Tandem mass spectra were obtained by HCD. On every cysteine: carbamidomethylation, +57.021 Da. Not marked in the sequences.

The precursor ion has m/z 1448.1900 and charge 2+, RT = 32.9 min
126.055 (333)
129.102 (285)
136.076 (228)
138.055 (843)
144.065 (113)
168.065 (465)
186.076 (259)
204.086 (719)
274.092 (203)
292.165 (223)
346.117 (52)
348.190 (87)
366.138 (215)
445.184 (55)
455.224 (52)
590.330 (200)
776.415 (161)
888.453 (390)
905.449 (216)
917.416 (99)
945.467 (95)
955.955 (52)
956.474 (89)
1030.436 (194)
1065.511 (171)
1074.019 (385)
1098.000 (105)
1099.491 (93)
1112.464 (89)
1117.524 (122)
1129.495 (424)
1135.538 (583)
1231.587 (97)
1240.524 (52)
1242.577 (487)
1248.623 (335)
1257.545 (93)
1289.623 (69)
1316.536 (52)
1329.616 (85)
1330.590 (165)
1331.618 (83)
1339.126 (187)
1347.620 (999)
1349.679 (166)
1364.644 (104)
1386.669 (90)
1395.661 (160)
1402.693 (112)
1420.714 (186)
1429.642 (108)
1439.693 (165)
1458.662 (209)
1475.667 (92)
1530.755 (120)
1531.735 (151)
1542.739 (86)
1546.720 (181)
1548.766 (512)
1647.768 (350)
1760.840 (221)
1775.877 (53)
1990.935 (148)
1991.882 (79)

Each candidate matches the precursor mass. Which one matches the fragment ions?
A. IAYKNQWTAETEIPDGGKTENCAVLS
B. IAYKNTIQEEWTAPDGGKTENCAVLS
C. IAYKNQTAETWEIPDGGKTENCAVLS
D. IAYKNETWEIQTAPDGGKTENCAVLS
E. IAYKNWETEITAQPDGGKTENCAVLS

Pick E, IAYKNWETEITAQPDGGKTENCAVLS.

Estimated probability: 99%
Assignments: {"1347.620": "y13", "1135.538": "b9", "1548.766": "b13", "1647.768": "y16", "1248.623": "b10", "136.076": "immonium Y", "292.165": "int. YK", "1760.840": "b15", "905.449": "b7", "1458.662": "y14-NH3", "590.330": "b5", "1339.126": "b24++", "1420.714": "b12", "1546.720": "y15", "1349.679": "b11", "1330.590": "y13-NH3", "1439.693": "precursor-NH3++", "776.415": "b6", "1395.661": "b25++", "1531.735": "b13-NH3", "1990.935": "y19", "1117.524": "b9-H2O", "1530.755": "b13-H2O", "1402.693": "b12-H2O", "1231.587": "b10-NH3", "945.467": "y18++", "1475.667": "y14", "1386.669": "b25-H2O++", "348.190": "b3", "1329.616": "y13-H2O", "1289.623": "b23++", "445.184": "int. NCAV", "455.224": "int. PDGGK", "346.117": "int. NCA"}